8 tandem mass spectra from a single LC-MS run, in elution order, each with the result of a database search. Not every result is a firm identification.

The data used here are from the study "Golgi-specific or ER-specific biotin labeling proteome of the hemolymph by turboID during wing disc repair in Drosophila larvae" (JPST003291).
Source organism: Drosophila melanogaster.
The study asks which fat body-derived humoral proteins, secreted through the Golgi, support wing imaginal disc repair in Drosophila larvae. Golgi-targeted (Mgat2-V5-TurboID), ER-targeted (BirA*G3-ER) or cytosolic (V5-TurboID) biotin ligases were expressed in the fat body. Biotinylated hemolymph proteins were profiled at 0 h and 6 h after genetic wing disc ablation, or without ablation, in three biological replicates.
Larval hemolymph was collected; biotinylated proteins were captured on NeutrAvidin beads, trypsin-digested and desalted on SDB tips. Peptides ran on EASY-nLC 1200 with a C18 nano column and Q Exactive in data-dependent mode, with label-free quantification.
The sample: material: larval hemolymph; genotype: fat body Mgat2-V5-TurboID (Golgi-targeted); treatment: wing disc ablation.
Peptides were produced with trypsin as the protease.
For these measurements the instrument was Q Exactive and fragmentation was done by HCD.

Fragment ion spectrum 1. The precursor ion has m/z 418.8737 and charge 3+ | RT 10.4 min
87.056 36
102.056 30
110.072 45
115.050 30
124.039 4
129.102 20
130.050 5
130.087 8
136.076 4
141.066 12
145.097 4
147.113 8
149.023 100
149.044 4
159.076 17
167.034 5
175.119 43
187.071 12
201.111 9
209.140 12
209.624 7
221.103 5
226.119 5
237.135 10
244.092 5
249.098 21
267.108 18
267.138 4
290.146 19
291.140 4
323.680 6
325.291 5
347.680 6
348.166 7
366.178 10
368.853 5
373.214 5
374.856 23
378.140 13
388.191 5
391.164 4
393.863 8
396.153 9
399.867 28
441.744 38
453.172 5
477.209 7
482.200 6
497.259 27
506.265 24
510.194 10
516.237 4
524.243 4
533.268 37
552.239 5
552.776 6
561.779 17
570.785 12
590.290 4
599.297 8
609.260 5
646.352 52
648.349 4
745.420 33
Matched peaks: 175.119 -> y1+ +R | 290.146 -> y2+ +D | 209.624 -> y3++ +K | 533.268 -> y4+ +N(+0.98) | 267.138 -> y4++ | 646.352 -> y5+ +L | 323.680 -> y5++ | 745.420 -> y6+ +V | 373.214 -> y6++ | 441.744 -> y7++ +H | 506.265 -> y8++ +E | 570.785 -> y9++ +E | 599.297 -> y10++ +G | 399.867 -> y10+++ | 115.050 -> b2+ +GG | 244.092 -> b3+ +E | 510.194 -> b5+ +EH | 609.260 -> b6+ +V | 201.111 -> y3-NH3++ | 516.237 -> y4-NH3+ | 497.259 -> y8-H2O++ | 561.779 -> y9-H2O++ | 590.290 -> y10-H2O++ | 87.056 -> a2+ | 482.200 -> a5+ | 159.076 -> internal GE-CO | 187.071 -> internal GE | 209.140 -> internal HV-CO | 237.135 -> internal HV | 249.098 -> internal EH-H2O | 267.108 -> internal EH | 348.166 -> internal EHV-H2O | 366.178 -> internal EHV | 378.140 -> internal EEH-H2O | 396.153 -> internal EEH | 453.172 -> internal GEEH | 102.056 -> imm E | 110.072 -> imm H
Peptide candidates:
  GGEEHVLN(+0.98)KDR: very high
Mass error: -0.6 ppm | Taxon: Drosophila melanogaster

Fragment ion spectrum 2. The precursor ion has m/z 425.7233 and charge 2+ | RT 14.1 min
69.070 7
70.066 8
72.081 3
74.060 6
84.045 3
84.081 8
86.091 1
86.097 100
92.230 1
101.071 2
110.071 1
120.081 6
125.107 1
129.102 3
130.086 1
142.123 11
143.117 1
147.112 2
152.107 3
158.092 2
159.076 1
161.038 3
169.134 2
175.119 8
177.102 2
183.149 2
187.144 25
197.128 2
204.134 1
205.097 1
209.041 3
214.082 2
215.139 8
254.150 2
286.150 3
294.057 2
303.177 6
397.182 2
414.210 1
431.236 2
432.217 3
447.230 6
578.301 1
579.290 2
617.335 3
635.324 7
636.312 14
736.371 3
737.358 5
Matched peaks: 175.119 -> y1+ +R | 303.177 -> y2+ +Q | 432.217 -> y3+ +Q(+0.98) | 579.290 -> y4+ +F | 636.312 -> y5+ +G | 737.358 -> y6+ +T | 215.139 -> b2+ +IT | 158.092 -> y1-NH3+ | 286.150 -> y2-NH3+ | 414.210 -> y3-H2O+ | 197.128 -> b2-H2O+ | 254.150 -> b3-H2O+ | 187.144 -> a2+ | 159.076 -> internal TG | 177.102 -> internal GF-CO | 205.097 -> internal GF | 74.060 -> imm T | 84.045 -> imm Q-NH3 | 86.097 -> imm L/I | 101.071 -> imm Q | 120.081 -> imm F
Peptide candidates:
  ITGFQ(+0.98)QR: high
Mass error: -2.8 ppm | Taxon: Drosophila melanogaster

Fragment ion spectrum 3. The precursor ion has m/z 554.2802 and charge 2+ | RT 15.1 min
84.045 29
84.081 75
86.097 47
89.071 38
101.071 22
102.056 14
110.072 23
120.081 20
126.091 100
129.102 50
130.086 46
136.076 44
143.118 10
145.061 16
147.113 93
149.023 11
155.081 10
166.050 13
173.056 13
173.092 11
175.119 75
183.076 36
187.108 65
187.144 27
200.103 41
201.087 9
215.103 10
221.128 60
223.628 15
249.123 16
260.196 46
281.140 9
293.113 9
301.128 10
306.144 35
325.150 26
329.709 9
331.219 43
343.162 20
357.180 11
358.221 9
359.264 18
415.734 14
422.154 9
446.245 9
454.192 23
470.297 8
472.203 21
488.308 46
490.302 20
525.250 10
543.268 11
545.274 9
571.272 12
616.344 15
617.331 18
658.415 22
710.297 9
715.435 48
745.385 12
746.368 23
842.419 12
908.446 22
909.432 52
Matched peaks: 175.119 -> y1+ +R | 331.219 -> y2+ +R | 446.245 -> y3+ +D | 249.123 -> b2+ +TF | 306.144 -> b3+ +G | 221.128 -> a2+ | 545.274 -> prec-H2O++ | 86.097 -> imm L/I | 120.081 -> imm F
Peptide candidates:
  TFGLQ(+0.98)NDRR: low
  TFGLQN(+0.98)DRR: very low

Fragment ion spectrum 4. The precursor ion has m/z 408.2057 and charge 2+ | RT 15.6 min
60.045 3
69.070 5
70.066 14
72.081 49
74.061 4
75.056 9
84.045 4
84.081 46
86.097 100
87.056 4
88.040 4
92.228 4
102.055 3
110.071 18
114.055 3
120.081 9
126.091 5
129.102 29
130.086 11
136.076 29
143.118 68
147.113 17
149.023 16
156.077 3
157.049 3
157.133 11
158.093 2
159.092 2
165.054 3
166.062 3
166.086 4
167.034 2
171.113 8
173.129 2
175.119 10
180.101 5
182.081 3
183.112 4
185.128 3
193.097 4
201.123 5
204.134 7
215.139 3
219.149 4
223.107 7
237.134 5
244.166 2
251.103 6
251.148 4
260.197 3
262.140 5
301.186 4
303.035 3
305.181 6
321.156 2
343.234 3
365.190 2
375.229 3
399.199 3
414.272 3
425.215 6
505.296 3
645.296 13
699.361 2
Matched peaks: no ion series assigned
Peptide candidates: unknown

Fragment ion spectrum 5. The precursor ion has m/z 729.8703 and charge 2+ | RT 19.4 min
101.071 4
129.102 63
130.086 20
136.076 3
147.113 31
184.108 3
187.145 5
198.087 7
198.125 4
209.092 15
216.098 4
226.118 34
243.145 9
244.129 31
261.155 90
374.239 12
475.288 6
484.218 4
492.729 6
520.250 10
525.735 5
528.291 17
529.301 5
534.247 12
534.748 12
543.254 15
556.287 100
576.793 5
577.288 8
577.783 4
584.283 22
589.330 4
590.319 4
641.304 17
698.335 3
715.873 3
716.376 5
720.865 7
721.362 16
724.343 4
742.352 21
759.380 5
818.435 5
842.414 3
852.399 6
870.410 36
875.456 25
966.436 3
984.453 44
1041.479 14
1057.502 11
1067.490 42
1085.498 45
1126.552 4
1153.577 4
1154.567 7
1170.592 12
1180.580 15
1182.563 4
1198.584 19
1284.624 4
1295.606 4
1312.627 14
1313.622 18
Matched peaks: 147.113 -> y1+ +K | 261.155 -> y2+ +N | 374.239 -> y3+ +I | 590.319 -> y5+ +SE | 818.435 -> y7+ +VE | 1085.498 -> b9+ | 543.254 -> b9++ | 1198.584 -> b10+ +I | 1312.627 -> b11+ +N | 129.102 -> y1-H2O+ | 130.086 -> y1-NH3+ | 243.145 -> y2-H2O+ | 244.129 -> y2-NH3+ | 1067.490 -> b9-H2O+ | 534.247 -> b9-H2O++ | 1180.580 -> b10-H2O+ | 1295.606 -> b11-NH3+ | 1057.502 -> a9+ | 1170.592 -> a10+ | 720.865 -> prec-H2O++ | 721.362 -> prec-NH3++ | 534.748 -> b9-H2O++ 13C | 1313.622 -> b11+ 13C
Peptide candidates:
  GFWHIVESEINK: low

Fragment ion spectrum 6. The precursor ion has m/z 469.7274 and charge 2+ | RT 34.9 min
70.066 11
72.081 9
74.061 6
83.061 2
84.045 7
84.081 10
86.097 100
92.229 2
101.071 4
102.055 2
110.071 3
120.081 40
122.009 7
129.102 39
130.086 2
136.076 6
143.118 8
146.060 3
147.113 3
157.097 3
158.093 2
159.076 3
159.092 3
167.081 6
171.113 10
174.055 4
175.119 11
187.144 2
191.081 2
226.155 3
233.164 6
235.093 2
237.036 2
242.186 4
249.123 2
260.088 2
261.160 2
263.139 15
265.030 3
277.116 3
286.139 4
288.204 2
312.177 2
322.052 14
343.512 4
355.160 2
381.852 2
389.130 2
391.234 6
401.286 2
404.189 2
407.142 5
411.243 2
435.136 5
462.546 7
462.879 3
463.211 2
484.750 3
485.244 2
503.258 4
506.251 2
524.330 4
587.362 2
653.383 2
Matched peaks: 263.139 -> y2+ +PF | 391.234 -> y3+ +K | 171.113 -> b2+ +LG | 286.139 -> b3+ +D | 435.136 -> b4+ +C[+45.9877] | 143.118 -> a2+ | 407.142 -> a4+ | 226.155 -> internal KP | 237.036 -> internal DC[+45.9877]-CO | 242.186 -> internal IK | 265.030 -> internal DC[+45.9877] | 322.052 -> internal GDC[+45.9877] | 70.066 -> imm P | 84.081 -> imm K-NH3 | 86.097 -> imm L/I | 120.081 -> imm F
Peptide candidates:
  LGDC[+45.9877]IKPF: low

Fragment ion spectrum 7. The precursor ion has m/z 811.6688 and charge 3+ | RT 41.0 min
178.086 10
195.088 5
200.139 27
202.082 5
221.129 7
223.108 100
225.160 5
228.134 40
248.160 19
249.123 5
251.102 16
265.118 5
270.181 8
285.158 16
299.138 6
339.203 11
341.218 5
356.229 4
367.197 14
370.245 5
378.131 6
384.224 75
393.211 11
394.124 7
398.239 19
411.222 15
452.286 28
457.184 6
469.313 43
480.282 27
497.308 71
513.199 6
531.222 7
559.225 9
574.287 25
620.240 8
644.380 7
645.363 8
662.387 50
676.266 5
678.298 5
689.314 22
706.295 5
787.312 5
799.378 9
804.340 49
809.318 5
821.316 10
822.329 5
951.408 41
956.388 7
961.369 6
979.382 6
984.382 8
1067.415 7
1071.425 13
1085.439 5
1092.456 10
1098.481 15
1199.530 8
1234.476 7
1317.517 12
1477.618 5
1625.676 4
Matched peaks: 248.160 -> y2+ +TK | 411.222 -> y3+ +Y | 574.287 -> y4+ +Y | 689.314 -> y5+ +D | 804.340 -> y6+ +N(+0.98) | 951.408 -> y7+ +F | 1098.481 -> y8+ +F | 1199.530 -> y9+ +T | 1477.618 -> y11+ +DY | 251.102 -> b2+ +SY | 809.318 -> b7+ | 956.388 -> b8+ +F | 1071.425 -> b9+ +D | 1234.476 -> b10+ +Y | 393.211 -> y3-H2O+ | 787.312 -> y6-NH3+ | 1317.517 -> b11-H2O+ | 223.108 -> a2+ | 378.131 -> internal FN(+0.98)D | 394.124 -> internal N(+0.98)DY | 457.184 -> internal GHFD
Peptide candidates:
  SYSNYGHFDYTFFN(+0.98)DYYTK: very high
Mass error: -2.6 ppm | Taxon: Drosophila melanogaster

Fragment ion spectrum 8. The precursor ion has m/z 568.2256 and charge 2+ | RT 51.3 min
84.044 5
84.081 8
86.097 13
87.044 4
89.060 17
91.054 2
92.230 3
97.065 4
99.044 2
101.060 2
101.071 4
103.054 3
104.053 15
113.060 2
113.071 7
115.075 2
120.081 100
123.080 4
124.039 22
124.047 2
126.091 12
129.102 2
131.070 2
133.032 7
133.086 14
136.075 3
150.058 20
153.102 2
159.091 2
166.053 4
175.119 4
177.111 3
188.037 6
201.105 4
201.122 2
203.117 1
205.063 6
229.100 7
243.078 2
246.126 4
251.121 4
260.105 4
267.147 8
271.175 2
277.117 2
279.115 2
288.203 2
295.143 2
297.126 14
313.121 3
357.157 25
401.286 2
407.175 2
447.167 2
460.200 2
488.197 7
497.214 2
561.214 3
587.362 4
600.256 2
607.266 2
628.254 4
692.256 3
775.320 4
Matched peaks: 150.058 -> y1+ +M | 297.126 -> y2+ +F | 205.063 -> b2+ +GM(+15.99) | 561.214 -> b5+ +PMQ | 692.256 -> b6+ +M | 279.115 -> y2-H2O+ | 497.214 -> b5-CH4SO+ | 628.254 -> b6-CH4SO+ | 775.320 -> b7-CH4SO+ | 357.157 -> internal PMQ | 407.175 -> internal QMF | 488.197 -> internal PMQM | 84.044 -> imm Q-NH3 | 101.071 -> imm Q | 104.053 -> imm M | 120.081 -> imm F
Peptide candidates:
  GM(+15.99)PMQMFFM: moderate